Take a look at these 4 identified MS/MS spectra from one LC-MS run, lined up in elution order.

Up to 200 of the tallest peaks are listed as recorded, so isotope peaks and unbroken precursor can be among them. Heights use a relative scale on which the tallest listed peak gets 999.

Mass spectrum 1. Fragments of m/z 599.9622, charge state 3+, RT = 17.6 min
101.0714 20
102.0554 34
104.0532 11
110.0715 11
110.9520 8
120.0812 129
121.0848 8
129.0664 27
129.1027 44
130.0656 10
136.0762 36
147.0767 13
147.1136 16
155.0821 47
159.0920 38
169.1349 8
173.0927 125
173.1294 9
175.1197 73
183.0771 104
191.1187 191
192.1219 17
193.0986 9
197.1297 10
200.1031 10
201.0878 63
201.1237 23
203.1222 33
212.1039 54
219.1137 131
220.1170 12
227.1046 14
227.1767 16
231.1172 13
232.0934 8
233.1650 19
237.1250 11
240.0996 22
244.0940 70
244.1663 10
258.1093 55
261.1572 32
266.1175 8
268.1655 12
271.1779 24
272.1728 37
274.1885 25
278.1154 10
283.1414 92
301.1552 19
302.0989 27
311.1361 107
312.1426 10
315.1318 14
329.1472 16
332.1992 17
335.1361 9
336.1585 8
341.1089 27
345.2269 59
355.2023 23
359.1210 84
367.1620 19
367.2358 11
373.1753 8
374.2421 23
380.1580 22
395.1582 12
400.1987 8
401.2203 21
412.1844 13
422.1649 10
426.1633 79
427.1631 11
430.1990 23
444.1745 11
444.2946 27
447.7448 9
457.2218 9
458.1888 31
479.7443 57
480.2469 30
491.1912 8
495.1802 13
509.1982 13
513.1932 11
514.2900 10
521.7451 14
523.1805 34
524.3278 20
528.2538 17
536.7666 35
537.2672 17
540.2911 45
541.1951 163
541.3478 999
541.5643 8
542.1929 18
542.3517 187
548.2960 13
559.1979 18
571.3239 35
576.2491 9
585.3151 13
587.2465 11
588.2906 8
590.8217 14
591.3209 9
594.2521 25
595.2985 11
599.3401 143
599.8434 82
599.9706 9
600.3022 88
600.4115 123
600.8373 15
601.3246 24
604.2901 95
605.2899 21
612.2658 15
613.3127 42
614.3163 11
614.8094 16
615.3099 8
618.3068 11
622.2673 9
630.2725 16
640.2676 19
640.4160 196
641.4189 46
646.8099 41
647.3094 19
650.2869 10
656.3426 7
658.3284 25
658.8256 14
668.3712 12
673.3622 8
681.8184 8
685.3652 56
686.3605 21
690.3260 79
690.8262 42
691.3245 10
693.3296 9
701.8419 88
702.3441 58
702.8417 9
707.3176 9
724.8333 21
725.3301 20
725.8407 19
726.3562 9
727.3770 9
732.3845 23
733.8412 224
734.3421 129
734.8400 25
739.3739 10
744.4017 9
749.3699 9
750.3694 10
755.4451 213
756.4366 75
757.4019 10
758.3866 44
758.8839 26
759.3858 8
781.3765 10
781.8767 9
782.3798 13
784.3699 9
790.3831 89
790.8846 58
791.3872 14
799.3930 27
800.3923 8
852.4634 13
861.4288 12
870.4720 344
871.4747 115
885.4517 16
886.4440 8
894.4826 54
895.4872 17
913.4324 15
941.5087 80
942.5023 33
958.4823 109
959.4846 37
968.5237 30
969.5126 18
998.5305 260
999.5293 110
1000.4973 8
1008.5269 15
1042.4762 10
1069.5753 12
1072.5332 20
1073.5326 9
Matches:
* AFISSGYNPEKPM(+15.99)ANR | confident
Modifications: oxidation on M13
Theoretical neutral mass: 1796.8516 Da
Precursor mass error: +7.3 ppm
Bond coverage: 10 of 15
Source protein: Sulfite reductase, dissimilatory-type subunit beta (dsvB, P45575)
Location: 2-17
Observed mass: 1796.865 Da
Peak assignments:
102.06 → imm(E)
104.05 → imm(M)
120.08 → imm(F)
121.08 → imm(F) iso1
136.08 → imm(Y)
175.12 → y1
191.12 → a2
192.12 → a2 iso1
219.11 → b2
220.12 → b2 iso1
232.09 → int SSG
332.20 → b3
335.14 → int GYN
355.20 → int PEK
395.16 → int SSGY
401.22 → b4-H2O
447.74 → y8-CH4SO^2+
479.74 → y8^2+
480.25 → y8^2+ iso1
528.25 → y9-NH3^2+
536.77 → y9^2+
537.27 → y9^2+ iso1
540.29 → y5-CH4SO
604.29 → y5
605.29 → y5 iso1
614.81 → y11-CH4SO^2+
615.31 → y11-CH4SO^2+ iso1
646.81 → y11^2+
647.31 → y11^2+ iso1
658.33 → y12-CH4SO^2+
658.83 → y12-CH4SO^2+ iso1
681.82 → y12-NH3^2+
690.33 → y12^2+
690.83 → y12^2+ iso1
691.32 → y12^2+ iso2
701.84 → y13-CH4SO^2+
702.34 → y13-CH4SO^2+ iso1
702.84 → y13-CH4SO^2+ iso2
724.83 → y13-H2O^2+
725.33 → y13-H2O^2+ iso1
726.36 → b7
732.38 → y6
733.84 → y13^2+
734.34 → y13^2+ iso1
734.84 → y13^2+ iso2
758.39 → y14-CH4SO^2+
758.88 → y14-CH4SO^2+ iso1
759.39 → y14-CH4SO^2+ iso2
781.38 → y14-H2O^2+
781.88 → y14-H2O^2+ iso1
782.38 → y14-H2O^2+ iso2
790.38 → y14^2+
790.88 → y14^2+ iso1
791.39 → y14^2+ iso2
861.43 → y7
894.48 → y8-CH4SO
895.49 → y8-CH4SO iso1
958.48 → y8
959.48 → y8 iso1
1008.53 → y9-CH4SO
1072.53 → y9
1073.53 → y9 iso1
Likely interfering peptide: EAGADDVPVAVR/2 at m/z 599.81, with b2 201.09, b3 258.11, y2 274.19, b4 329.15, y3 345.23, b5 444.17, y4 444.29, y5 541.35, b6 559.20, y6 640.42, y7 755.45, y8 870.47, y9 941.51, y10 998.53, y11 1069.58

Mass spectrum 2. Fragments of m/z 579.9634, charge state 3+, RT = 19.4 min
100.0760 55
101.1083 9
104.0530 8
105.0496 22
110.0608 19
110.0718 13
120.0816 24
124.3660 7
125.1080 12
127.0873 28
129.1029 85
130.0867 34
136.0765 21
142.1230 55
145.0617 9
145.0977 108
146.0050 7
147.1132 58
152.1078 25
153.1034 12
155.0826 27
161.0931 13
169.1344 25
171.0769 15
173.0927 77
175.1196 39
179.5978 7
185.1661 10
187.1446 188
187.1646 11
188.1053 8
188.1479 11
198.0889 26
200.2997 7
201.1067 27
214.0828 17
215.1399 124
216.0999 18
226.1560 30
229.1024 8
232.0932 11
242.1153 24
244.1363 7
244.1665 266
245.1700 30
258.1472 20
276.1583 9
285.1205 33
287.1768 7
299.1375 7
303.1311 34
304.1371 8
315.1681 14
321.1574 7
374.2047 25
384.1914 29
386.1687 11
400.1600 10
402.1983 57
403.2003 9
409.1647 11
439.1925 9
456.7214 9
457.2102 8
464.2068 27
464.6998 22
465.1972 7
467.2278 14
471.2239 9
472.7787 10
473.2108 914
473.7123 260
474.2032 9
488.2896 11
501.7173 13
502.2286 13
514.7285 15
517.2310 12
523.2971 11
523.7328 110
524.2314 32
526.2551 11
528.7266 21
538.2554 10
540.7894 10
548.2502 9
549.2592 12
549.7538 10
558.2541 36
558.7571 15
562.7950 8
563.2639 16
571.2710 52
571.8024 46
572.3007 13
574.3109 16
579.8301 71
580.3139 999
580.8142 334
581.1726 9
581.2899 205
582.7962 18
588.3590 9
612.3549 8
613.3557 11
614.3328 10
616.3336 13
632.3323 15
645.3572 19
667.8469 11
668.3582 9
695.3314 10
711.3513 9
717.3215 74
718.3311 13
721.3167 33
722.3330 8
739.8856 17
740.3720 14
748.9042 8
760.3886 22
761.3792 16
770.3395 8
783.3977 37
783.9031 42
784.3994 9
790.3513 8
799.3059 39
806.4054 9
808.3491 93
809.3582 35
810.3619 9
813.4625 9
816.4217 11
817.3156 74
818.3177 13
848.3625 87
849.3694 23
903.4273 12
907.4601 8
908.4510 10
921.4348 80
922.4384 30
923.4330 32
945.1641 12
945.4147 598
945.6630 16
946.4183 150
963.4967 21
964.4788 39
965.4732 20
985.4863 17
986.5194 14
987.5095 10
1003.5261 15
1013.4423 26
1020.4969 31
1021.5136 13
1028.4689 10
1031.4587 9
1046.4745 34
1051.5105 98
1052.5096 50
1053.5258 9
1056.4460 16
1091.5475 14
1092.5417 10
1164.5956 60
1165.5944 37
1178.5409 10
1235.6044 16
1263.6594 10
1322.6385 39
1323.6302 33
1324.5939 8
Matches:
* ATSGSAVISGFDASKDPK | confident
Modifications: none
Theoretical neutral mass: 1736.8581 Da
Precursor mass error: +5.9 ppm
Bond coverage: 13 of 17
Source protein: ABC transporter ATP binding protein family member (MMP0167, Q6M0V1)
Location: 55-72
Observed mass: 1736.868 Da
Peak assignments:
101.11 → imm(K)
120.08 → imm(F)
129.10 → y1-H2O
130.09 → y1-NH3
145.10 → a2
147.11 → y1
155.08 → b2-H2O
173.09 → b2
198.09 → int GSA-H2O
214.08 → int SGS-H2O
216.10 → int GSA
226.16 → y2-H2O
232.09 → int SGS
242.12 → b3-H2O
244.17 → y2
245.17 → y2 iso1
258.15 → int SAV
299.14 → b4-H2O
303.13 → int SGSA
304.14 → int SGSA iso1
315.17 → int GSAV
386.17 → b5-H2O
402.20 → int DASK
403.20 → int DASK iso1
457.21 → b6-H2O
526.26 → y10^2+
574.31 → y5
582.80 → y11^2+
632.33 → y12^2+
645.36 → y6
667.85 → y13^2+
739.89 → y15^2+
760.39 → y7
783.40 → y16^2+
783.90 → y16^2+ iso1
784.40 → y16^2+ iso2
907.46 → y8
964.48 → y9
1051.51 → y10
1052.51 → y10 iso1
1164.60 → y11
1165.59 → y11 iso1
1263.66 → y12

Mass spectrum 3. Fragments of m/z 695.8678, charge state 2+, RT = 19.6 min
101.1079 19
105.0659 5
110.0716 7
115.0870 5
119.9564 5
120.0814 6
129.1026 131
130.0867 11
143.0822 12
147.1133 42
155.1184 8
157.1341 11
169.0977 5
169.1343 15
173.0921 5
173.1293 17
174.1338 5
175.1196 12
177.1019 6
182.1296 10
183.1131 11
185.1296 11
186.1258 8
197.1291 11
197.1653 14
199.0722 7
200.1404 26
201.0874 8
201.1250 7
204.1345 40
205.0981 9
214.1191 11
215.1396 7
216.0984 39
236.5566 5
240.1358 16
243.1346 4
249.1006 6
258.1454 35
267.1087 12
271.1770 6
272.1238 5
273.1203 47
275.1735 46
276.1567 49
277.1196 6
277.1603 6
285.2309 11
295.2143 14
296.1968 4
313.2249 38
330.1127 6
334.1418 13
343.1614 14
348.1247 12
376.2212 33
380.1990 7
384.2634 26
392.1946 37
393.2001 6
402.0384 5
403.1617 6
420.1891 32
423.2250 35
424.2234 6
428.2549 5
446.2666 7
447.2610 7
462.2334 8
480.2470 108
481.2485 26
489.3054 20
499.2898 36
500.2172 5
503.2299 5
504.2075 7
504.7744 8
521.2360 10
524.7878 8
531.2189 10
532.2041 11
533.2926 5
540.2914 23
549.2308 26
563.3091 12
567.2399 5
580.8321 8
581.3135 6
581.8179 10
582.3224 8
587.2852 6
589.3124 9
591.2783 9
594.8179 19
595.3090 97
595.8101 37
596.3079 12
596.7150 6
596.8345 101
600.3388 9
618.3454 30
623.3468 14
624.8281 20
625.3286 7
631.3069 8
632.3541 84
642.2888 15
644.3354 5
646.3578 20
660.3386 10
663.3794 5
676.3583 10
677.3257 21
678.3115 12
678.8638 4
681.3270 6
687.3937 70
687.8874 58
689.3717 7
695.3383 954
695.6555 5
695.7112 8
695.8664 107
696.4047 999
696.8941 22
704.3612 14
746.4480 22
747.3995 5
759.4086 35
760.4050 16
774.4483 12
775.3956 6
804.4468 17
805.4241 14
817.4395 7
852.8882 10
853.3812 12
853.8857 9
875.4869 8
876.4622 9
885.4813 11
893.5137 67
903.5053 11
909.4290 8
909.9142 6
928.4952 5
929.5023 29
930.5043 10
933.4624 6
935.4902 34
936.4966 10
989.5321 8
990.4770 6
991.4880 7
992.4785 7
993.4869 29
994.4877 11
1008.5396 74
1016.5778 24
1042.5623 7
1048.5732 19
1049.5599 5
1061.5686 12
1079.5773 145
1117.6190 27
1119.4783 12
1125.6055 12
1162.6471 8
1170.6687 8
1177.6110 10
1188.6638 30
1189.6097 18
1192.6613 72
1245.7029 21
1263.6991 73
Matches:
* AAAELMKETGIEK | fairly confident
Modifications: none
Theoretical neutral mass: 1389.7174 Da
Precursor mass error: +2.6 ppm
Bond coverage: 9 of 12
Source protein: Acetyl-CoA decarbonylase/synthase complex subunit gamma (cdh, Q6LYL1)
Location: 399-411
Observed mass: 1389.721 Da
Peak assignments:
101.11 → imm(K)
115.09 → a2
129.10 → y1-H2O
130.09 → y1-NH3
143.08 → b2
147.11 → y1
186.13 → a3
214.12 → b3
258.15 → y2-H2O
276.16 → y2
277.16 → y2 iso1
343.16 → b4
428.25 → y4-H2O
446.27 → y4
524.79 → y9^2+
587.29 → b6
589.31 → y10^2+
624.83 → y11^2+
625.33 → y11^2+ iso1
676.36 → y6
695.87 → precursor^2+
804.45 → y7
935.49 → y8
936.50 → y8 iso1
1048.57 → y9
1177.61 → y10
Likely interfering peptide: KAIADFKELTAGK/2 at m/z 696.40, with b2 200.14, y2 204.13, y3 275.17, b3 313.22, y4 376.22, b4 384.26, y5 489.31, b5 499.29, y6 618.35, b6 646.36, b7 774.45, y8 893.51, y9 1008.54, b9 1016.58, y10 1079.58, b11 1188.66, y11 1192.66, y12 1263.70

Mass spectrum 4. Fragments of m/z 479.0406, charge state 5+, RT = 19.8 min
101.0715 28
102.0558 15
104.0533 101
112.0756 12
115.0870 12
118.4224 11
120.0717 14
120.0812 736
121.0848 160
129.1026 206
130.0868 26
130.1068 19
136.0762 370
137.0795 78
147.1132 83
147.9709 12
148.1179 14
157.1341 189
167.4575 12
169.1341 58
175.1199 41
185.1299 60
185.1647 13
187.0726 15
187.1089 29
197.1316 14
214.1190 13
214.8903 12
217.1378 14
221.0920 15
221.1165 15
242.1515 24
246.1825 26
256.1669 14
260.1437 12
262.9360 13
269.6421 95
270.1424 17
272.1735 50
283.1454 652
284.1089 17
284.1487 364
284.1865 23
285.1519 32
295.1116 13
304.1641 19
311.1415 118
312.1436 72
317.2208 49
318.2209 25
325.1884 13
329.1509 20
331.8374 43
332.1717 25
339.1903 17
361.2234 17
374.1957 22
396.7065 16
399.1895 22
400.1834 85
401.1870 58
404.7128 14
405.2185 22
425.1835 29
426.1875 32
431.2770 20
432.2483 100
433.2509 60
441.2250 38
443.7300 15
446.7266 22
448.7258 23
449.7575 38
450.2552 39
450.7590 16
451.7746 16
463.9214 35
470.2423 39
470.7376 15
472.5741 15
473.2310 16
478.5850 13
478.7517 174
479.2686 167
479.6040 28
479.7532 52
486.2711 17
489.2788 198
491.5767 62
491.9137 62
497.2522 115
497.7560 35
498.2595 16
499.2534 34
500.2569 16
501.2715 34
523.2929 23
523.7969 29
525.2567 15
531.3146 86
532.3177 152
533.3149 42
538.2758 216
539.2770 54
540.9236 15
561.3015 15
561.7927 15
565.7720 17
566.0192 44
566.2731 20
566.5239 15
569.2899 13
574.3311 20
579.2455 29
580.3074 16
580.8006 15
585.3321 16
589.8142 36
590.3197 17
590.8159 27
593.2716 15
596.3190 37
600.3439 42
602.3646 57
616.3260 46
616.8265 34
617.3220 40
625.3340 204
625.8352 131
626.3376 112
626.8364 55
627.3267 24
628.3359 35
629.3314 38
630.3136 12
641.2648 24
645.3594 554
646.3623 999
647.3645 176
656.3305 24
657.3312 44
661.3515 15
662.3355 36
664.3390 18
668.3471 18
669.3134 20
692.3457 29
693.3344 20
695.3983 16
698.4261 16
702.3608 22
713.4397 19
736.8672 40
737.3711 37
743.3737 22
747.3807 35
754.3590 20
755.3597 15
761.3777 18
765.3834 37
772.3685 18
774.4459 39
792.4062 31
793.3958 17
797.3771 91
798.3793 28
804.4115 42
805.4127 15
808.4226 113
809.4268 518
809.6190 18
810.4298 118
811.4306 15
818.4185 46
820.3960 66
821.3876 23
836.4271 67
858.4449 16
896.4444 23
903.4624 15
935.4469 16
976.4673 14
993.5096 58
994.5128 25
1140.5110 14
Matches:
* LQKDGYDVGYMKPVGAMPHER | confident
Modifications: none
Theoretical neutral mass: 2390.1511 Da
Precursor mass error: +6.5 ppm
Bond coverage: 13 of 20
Source protein: Cobyrinic acid a,c-diamide synthase family protein (DVU_1438, Q72C46)
Location: 27-47
Observed mass: 2390.167 Da
Peak assignments:
101.07 → imm(Q)
102.06 → imm(E)
104.05 → imm(M)
136.08 → imm(Y)
137.08 → imm(Y) iso1
175.12 → y1
221.12 → y3^2+
242.15 → b2
269.64 → y4^2+
270.14 → y4^2+ iso1
304.16 → y2
331.84 → y9^3+
332.17 → y9^3+ iso1
399.19 → y7^2+
441.23 → y3
448.73 → y8^2+
472.57 → y12^3+
491.58 → y13^3+
491.91 → y13^3+ iso1
497.25 → y9^2+
497.76 → y9^2+ iso1
498.26 → y9^2+ iso2
499.25 → b13^3+
538.28 → y4
539.28 → y4 iso1
561.30 → y10^2+
669.31 → y5
736.87 → y13^2+
737.37 → y13^2+ iso1
797.38 → y7
798.38 → y7 iso1
820.40 → b7
896.44 → y8
976.47 → b9
993.51 → y9
994.51 → y9 iso1
Likely interfering peptide: FYNVDAVK/2 at m/z 478.25, with y1 147.11, y2 246.18, b2 311.14, y3 317.22, b3 425.18, y4 432.25, y5 531.31, y6 645.36, y7 808.42

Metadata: Organisms in this study: Nitratidesulfovibrio vulgaris str. Hildenborough and Methanococcus maripaludis S2. Protease used: trypsin. Fragmentation was carried out by HCD, with Orbitrap Exploris 480 as the instrument.